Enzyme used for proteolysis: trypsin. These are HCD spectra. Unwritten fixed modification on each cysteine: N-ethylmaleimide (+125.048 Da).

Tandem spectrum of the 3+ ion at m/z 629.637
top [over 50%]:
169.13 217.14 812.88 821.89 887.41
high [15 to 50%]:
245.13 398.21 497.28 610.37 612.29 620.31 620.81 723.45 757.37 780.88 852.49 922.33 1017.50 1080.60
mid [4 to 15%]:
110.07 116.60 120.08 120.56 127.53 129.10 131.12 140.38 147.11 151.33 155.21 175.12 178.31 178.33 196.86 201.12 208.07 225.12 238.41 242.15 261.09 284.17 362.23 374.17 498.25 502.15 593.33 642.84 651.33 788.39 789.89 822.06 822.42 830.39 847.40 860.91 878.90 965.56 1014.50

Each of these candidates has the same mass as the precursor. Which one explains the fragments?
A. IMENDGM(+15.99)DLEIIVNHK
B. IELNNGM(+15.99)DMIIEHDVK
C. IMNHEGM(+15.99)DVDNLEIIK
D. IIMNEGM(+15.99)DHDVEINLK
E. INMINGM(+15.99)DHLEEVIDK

A
The counts of b and y ions that match are 17 for A, 2 for B, 4 for C, 2 for D and 3 for E.

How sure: 99%
Fragment annotation: 110.07 -> imm(H); 129.10 -> y1-H2O; 147.11 -> y1; 217.14 -> a2; 245.13 -> b2; 261.09 -> ME internal; 284.17 -> y2; 362.23 -> y6++; 374.17 -> b3; 398.21 -> y3; 497.28 -> y4; 610.37 -> y5; 642.84 -> y11++; 723.45 -> y6; 757.37 -> y13++; 789.89 -> y14-CH4SO++; 812.88 -> y14-H2O++; 821.89 -> y14++; 852.49 -> y7; 878.90 -> y15-NH3++; 887.41 -> y15++; 922.33 -> b8; 965.56 -> y8; 1080.60 -> y9